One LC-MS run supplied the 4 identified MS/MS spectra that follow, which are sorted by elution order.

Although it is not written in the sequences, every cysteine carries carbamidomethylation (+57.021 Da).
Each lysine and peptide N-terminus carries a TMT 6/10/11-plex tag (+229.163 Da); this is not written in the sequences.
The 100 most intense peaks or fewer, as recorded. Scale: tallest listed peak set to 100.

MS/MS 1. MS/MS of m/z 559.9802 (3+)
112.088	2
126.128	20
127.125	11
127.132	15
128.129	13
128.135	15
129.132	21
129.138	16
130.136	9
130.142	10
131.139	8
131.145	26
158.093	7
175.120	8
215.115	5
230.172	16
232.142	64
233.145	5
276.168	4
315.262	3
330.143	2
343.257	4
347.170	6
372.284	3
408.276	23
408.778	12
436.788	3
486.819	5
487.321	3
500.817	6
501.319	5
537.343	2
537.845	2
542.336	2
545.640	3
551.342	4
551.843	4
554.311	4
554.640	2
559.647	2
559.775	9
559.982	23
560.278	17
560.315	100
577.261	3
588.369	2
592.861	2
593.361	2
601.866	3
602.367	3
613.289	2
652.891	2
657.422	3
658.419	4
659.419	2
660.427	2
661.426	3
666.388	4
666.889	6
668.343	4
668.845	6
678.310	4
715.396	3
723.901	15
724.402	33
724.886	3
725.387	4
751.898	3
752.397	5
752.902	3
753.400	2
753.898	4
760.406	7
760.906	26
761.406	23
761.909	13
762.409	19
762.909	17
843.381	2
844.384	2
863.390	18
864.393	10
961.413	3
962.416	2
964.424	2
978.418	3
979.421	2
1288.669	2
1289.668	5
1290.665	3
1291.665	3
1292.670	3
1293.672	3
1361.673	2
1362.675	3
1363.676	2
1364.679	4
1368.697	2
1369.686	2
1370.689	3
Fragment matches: 175.12 -> y_1 +R, 232.14 -> y_2 +G, 347.17 -> y_3 +D, 577.26 -> y_5 +TE, 678.31 -> y_6 +T, 863.39 -> y_8 +GQ, 978.42 -> y_9 +D, 668.34 -> y_10 2+ +K, 343.26 -> b_1 +I, 408.28 -> b_3 2+ +KD, 436.79 -> b_4 2+ +G, 500.82 -> b_5 2+ +Q, 551.34 -> b_6 2+ +T, 601.87 -> b_7 2+ +T, 666.39 -> b_8 2+ +E, 723.90 -> b_9 2+ +D, 158.09 -> y_1-NH3, 215.12 -> y_2-NH3, 330.14 -> y_3-NH3, 542.34 -> b_6-H2O 2+, 592.86 -> b_7-H2O 2+, 315.26 -> a_1, 554.31 -> prec-NH3 3+, 559.98 -> prec 3+, 112.09 -> imm R-NH3, 230.17 -> tag ion, 126.13 -> reporter, 127.13 -> reporter, 127.13 -> reporter, 128.13 -> reporter, 128.14 -> reporter, 129.13 -> reporter, 129.14 -> reporter, 130.14 -> reporter, 130.14 -> reporter, 131.14 -> reporter, 131.15 -> reporter, 233.15 -> y_2 13C, 408.78 -> b_3 2+ 13C, 501.32 -> b_5 2+ 13C, 551.84 -> b_6 2+ 13C, 593.36 -> b_7-H2O 2+ 13C, 602.37 -> b_7 2+ 13C, 666.89 -> b_8 2+ 13C, 668.85 -> y_10 2+ 13C, 864.39 -> y_8 13C, 979.42 -> y_9 13C
Proposed peptides:
1. IKDGQTTEDGR: 99%
Theoretical neutral mass: 1676.9099 Da
Protein's organism: Desulfitobacterium hafniense

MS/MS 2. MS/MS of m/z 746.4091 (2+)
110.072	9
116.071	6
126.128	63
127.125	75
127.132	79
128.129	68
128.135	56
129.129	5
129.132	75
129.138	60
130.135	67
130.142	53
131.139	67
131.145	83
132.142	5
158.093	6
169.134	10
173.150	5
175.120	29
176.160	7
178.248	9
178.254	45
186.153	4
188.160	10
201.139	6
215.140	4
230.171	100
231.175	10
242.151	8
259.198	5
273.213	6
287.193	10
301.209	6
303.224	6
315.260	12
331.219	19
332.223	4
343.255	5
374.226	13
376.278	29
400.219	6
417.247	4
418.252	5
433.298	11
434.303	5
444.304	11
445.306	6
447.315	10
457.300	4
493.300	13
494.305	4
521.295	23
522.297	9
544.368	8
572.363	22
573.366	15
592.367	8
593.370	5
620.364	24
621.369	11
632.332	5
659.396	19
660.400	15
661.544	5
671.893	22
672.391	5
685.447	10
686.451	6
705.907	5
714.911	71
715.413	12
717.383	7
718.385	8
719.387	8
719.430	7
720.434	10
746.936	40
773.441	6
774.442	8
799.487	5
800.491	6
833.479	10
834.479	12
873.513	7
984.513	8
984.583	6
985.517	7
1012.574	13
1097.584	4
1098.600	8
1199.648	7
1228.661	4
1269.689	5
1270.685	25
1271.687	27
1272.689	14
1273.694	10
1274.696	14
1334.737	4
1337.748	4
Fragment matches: 175.12 -> y_1 +R, 417.25 -> y_3 +LE, 331.22 -> b_1 +T, 444.30 -> b_2 +L, 572.36 -> b_3 +Q, 685.45 -> b_4 +L, 799.49 -> b_5 +N, 158.09 -> y_1-NH3, 400.22 -> y_3-NH3, 984.51 -> y_8-CH4SO, 303.22 -> a_1, 544.37 -> a_3, 230.17 -> tag ion, 126.13 -> reporter, 127.13 -> reporter, 127.13 -> reporter, 128.13 -> reporter, 128.14 -> reporter, 129.13 -> reporter, 129.13 -> reporter, 129.14 -> reporter, 130.14 -> reporter, 130.14 -> reporter, 131.14 -> reporter, 131.15 -> reporter, 132.14 -> reporter 13C, 231.18 -> tag ion 13C, 332.22 -> b_1 13C, 445.31 -> b_2 13C, 573.37 -> b_3 13C, 686.45 -> b_4 13C, 985.52 -> y_8-CH4SO 13C
Proposed peptides:
1. TLQLNM(ox)ELER: 90%
Theoretical neutral mass: 1490.7966 Da
Protein's organism: Desulfitobacterium hafniense
Probably mixed in: GSFVVNPEGK [z=2] - 374.23 -> b_2, 376.28 -> y_1, 433.30 -> y_2, 521.30 -> b_3, 620.36 -> b_4, 659.40 -> y_4, 719.43 -> b_5, 773.44 -> y_5, 833.48 -> b_6

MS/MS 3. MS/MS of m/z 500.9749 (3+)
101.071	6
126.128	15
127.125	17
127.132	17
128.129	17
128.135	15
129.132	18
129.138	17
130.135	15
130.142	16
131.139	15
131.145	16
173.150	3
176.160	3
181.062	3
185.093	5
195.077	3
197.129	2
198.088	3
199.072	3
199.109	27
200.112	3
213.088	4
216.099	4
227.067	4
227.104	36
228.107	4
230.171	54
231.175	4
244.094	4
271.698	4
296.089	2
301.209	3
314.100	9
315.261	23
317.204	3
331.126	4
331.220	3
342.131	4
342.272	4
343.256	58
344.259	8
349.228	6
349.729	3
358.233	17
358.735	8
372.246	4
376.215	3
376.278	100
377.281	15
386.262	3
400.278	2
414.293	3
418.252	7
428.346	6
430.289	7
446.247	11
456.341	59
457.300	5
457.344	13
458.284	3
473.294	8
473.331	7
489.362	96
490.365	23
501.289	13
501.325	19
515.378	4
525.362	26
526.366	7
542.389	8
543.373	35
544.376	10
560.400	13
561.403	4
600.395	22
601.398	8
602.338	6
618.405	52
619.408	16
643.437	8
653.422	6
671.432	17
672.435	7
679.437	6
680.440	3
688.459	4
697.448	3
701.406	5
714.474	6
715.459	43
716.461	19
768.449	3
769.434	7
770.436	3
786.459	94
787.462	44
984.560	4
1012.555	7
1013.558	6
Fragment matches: 376.28 -> y_1 +K, 489.36 -> y_2 +I, 618.41 -> y_3 +E, 715.46 -> y_4 +P, 358.23 -> y_4 2+, 343.26 -> b_1 +I, 456.34 -> b_2 +L, 543.37 -> b_3 +S, 671.43 -> b_4 +Q, 786.46 -> b_5 +D, 1012.56 -> b_7 +PE, 600.40 -> y_3-H2O, 697.45 -> y_4-H2O, 349.23 -> y_4-H2O 2+, 525.36 -> b_3-H2O, 653.42 -> b_4-H2O, 768.45 -> b_5-H2O, 769.43 -> b_5-NH3, 315.26 -> a_1, 428.35 -> a_2, 515.38 -> a_3, 643.44 -> a_4, 984.56 -> a_7, 185.09 -> int. DP-CO, 198.09 -> int. SQ-H2O, 199.11 -> int. PE-CO, 213.09 -> int. DP, 216.10 -> int. SQ, 227.10 -> int. PE, 244.09 -> int. QD, 331.13 -> int. SQD, 342.13 -> int. DPE, 101.07 -> imm Q, 230.17 -> tag ion, 126.13 -> reporter, 127.13 -> reporter, 127.13 -> reporter, 128.13 -> reporter, 128.14 -> reporter, 129.13 -> reporter, 129.14 -> reporter, 130.14 -> reporter, 130.14 -> reporter, 131.14 -> reporter, 131.15 -> reporter, 200.11 -> int. PE-CO 13C, 228.11 -> int. PE 13C, 231.18 -> tag ion 13C, 344.26 -> b_1 13C, 349.73 -> y_4-H2O 2+ 13C, 358.74 -> y_4 2+ 13C, 377.28 -> y_1 13C, 457.34 -> b_2 13C, 490.37 -> y_2 13C, 526.37 -> b_3-H2O 13C, 544.38 -> b_3 13C, 601.40 -> y_3-H2O 13C, 619.41 -> y_3 13C, 672.44 -> b_4 13C, 716.46 -> y_4 13C, 770.44 -> b_5-NH3 13C, 787.46 -> b_5 13C, 1013.56 -> b_7 13C
Proposed peptides:
1. ILSQDPEIK: 99%
Theoretical neutral mass: 1499.8965 Da
Protein's organism: Desulfitobacterium hafniense

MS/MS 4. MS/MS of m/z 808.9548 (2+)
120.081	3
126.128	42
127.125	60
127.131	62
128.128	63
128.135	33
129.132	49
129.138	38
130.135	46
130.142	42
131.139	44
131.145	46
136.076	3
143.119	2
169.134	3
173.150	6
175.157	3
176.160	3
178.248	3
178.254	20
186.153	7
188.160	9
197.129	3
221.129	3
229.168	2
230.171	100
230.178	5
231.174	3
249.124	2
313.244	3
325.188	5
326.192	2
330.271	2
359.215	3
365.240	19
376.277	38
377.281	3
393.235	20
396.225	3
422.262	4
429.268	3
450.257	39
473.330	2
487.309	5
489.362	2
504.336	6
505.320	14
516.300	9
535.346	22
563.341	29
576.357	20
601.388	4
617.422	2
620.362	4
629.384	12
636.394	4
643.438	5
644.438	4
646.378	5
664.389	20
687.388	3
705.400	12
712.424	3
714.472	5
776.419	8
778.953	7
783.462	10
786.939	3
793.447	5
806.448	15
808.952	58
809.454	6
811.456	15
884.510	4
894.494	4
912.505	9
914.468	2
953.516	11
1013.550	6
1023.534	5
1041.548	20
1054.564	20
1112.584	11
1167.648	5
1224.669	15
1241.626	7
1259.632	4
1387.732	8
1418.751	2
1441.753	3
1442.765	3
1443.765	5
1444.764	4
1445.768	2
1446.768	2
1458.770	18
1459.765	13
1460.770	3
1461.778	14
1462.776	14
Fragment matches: 376.28 -> y_1 +K, 505.32 -> y_2 +E, 576.36 -> y_3 +A, 705.40 -> y_4 +E, 806.45 -> y_5 +T, 953.52 -> y_6 +F, 1054.56 -> y_7 +T, 1167.65 -> y_8 +I, 1224.67 -> y_9 +G, 393.24 -> b_1 +Y, 450.26 -> b_2 +G, 563.34 -> b_3 +I, 664.39 -> b_4 +T, 811.46 -> b_5 +F, 912.51 -> b_6 +T, 1041.55 -> b_7 +E, 1112.58 -> b_8 +A, 1241.63 -> b_9 +E, 487.31 -> y_2-H2O, 687.39 -> y_4-H2O, 646.38 -> b_4-H2O, 793.45 -> b_5-H2O, 894.49 -> b_6-H2O, 1023.53 -> b_7-H2O, 365.24 -> a_1, 422.26 -> a_2, 535.35 -> a_3, 636.39 -> a_4, 783.46 -> a_5, 884.51 -> a_6, 1013.55 -> a_7, 808.95 -> prec 2+, 221.13 -> int. TF-CO, 249.12 -> int. TF, 120.08 -> imm F, 136.08 -> imm Y, 230.17 -> tag ion, 126.13 -> reporter, 127.13 -> reporter, 127.13 -> reporter, 128.13 -> reporter, 128.14 -> reporter, 129.13 -> reporter, 129.14 -> reporter, 130.14 -> reporter, 130.14 -> reporter, 131.14 -> reporter, 131.15 -> reporter, 231.17 -> tag ion 13C, 377.28 -> y_1 13C, 809.45 -> prec 2+ 13C
Proposed peptides:
1. YGITFTEAEK: 99%
Theoretical neutral mass: 1615.8863 Da
Protein's organism: Desulfitobacterium hafniense

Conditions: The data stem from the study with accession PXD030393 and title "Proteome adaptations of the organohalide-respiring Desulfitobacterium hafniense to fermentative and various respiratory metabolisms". Organism of origin: Desulfitobacterium hafniense DCB-2. Protease: trypsin. MS2 spectra: HCD, acquired on Orbitrap Fusion Lumos.